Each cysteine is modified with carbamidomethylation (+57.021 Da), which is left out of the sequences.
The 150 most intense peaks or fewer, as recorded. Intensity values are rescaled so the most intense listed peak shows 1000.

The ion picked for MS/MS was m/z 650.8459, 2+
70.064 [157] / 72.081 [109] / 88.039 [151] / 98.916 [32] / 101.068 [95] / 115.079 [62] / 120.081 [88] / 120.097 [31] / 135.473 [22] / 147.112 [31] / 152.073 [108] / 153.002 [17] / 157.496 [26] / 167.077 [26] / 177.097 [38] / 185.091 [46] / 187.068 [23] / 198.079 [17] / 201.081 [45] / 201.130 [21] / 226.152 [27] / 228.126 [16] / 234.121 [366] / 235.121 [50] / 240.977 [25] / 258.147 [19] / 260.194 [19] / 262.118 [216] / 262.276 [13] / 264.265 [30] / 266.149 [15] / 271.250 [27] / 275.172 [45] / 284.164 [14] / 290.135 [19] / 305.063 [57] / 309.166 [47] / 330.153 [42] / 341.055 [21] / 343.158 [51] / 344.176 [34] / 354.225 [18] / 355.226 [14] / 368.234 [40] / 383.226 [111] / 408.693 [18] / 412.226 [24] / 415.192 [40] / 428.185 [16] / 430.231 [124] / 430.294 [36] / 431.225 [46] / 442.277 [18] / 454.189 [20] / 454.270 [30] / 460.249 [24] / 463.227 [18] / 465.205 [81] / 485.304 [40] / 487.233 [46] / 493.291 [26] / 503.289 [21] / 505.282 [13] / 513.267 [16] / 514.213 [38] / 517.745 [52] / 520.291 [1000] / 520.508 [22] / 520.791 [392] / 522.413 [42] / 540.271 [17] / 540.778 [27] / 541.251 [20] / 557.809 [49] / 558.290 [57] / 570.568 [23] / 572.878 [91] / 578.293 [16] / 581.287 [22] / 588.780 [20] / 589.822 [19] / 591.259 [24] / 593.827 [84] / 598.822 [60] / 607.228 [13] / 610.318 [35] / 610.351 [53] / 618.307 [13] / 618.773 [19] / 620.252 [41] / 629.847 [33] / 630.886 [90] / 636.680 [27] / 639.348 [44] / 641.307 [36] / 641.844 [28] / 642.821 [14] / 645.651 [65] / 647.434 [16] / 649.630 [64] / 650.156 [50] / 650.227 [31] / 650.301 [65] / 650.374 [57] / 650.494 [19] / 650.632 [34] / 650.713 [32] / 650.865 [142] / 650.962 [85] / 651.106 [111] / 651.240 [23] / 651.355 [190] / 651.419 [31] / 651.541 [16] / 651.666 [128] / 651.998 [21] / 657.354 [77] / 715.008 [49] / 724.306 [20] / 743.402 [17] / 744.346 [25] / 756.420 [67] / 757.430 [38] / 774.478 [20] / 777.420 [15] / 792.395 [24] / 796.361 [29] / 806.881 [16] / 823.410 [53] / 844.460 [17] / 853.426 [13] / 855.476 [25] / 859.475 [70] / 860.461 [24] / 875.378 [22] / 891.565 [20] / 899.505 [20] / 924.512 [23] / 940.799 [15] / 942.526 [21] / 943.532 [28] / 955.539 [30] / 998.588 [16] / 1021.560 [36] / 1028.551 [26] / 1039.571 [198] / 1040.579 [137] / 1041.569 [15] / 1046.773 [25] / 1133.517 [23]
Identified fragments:
147.112 y1
430.231 y4
558.290 y5
657.354 y6
756.420 y7
855.476 y8
942.526 y9
1039.571 y10
520.291 y10++
593.827 y11++
262.118 b2
743.402 b7
258.147 y2-H2O
412.226 y4-H2O
540.271 y5-H2O
541.251 y5-NH3
639.348 y6-H2O
924.512 y9-H2O
1021.560 y10-H2O
428.185 b4-H2O
234.121 a2
641.844 parent-H2O++
185.091 internal PS
383.226 internal PSVV
431.225 internal FPSV
610.351 internal PSVVVQ
70.064 P immonium
72.081 V immonium
120.081 F immonium
520.791 y10++ isotope
757.430 y7 isotope
1040.579 y10 isotope
Top hit: NFPSVVVQPGEK (confidence 99%)
Modifications: none; Elemental formula: C59H93N15O18; Calculated mass: 1299.6823 Da; Share of listed intensity explained: 46%; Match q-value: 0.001; Protein: Aldose 1-epimerase (L484_025155, W9RAX4); Neutral mass: 1299.677 Da; Order not shown by the fragments: P9-E11

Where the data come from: The biological material was derived from Morus alba. Conditions of this sample: material: suspension culture cells; extract: total protein, phenol extraction, tryptic digest. The digest was prepared with trypsin. Spectra were recorded on 6550 iFunnel Q-TOF LC/MS using CID fragmentation.